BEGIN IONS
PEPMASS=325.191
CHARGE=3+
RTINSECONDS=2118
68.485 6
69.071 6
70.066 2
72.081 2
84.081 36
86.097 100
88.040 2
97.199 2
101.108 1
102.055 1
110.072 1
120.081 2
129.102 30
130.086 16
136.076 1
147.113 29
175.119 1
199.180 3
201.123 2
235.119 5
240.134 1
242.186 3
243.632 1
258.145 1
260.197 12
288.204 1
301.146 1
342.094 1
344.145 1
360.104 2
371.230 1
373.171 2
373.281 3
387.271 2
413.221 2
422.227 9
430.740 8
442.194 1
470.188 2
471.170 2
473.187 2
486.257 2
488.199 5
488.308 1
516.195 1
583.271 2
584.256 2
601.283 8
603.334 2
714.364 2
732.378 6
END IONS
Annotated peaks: 147.113 is y1 | 260.197 is y2 | 373.281 is y3 | 488.308 is y4 | 603.334 is y5 | 732.378 is y6 | 430.740 is y7(2+) | 242.186 is b2 | 371.230 is b3 | 486.257 is b4 | 243.632 is b4(2+) | 601.283 is b5 | 301.146 is b5(2+) | 714.364 is b6 | 129.102 is y1-H2O | 130.086 is y1-NH3 | 422.227 is y7-NH3(2+) | 235.119 is b4-NH3(2+) | 583.271 is b5-H2O | 584.256 is b5-NH3 | 240.134 is internal KE-H2O | 258.145 is internal KE | 342.094 is internal EDD-H2O | 344.145 is internal DDL | 360.104 is internal EDD | 373.171 is internal KED | 473.187 is internal EDDL | 488.199 is internal KEDD | 84.081 is immonium K-NH3 | 86.097 is immonium L/I | 88.040 is immonium D | 101.108 is immonium K | 102.055 is immonium E
Putative IDs:
  IKEDDLIK (99%)
Mods: none | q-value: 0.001 | Neutral mass: 972.551 Da

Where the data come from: The sample was obtained from Caenorhabditis elegans. Proteins were proteolysed with trypsin. Instrument: Q Exactive HF; fragmentation: HCD.